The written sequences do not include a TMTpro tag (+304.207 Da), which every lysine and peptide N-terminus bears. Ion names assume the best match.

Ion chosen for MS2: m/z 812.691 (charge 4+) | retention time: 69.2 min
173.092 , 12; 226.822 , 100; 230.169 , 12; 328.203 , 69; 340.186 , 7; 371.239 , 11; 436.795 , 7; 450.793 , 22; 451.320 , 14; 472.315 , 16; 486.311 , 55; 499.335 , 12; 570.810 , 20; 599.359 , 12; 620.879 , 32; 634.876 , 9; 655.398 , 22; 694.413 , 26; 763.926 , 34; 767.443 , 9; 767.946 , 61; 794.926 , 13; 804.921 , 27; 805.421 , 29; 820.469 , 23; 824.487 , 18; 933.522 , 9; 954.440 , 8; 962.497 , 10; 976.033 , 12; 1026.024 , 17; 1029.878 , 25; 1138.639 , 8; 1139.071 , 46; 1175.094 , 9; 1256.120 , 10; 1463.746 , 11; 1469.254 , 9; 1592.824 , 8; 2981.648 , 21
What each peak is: y5^2 (328.203), int IPE (340.186), y3 (371.239), b2^2 (450.793), b3^2 (486.311), y10^2 (570.810), b5^2 (599.359), b6^2 (634.876), y5 (655.398), b10^2 (763.926), y14^2 (804.921), y14^2 iso1 (805.421), b11^2 (820.469), b13^2 (933.522), y20^2 (1026.024), y22^2 (1139.071), y24^2 (1256.120)
Candidate sequences: {"KYAPEAGGSGIPEIEGALEDQRPVR": "90%"}
Mods: only the fixed ones
Calculated monoisotopic mass: 3246.7494 Da
Intensity explained: 48%
Order taken from the database: P4-E5, G7-G10, P12-E13, I14-E15, G16-D20, Q21-R22, P23-R25

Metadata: Proteolysis was carried out with trypsin. Spectra were acquired on Orbitrap Fusion Lumos.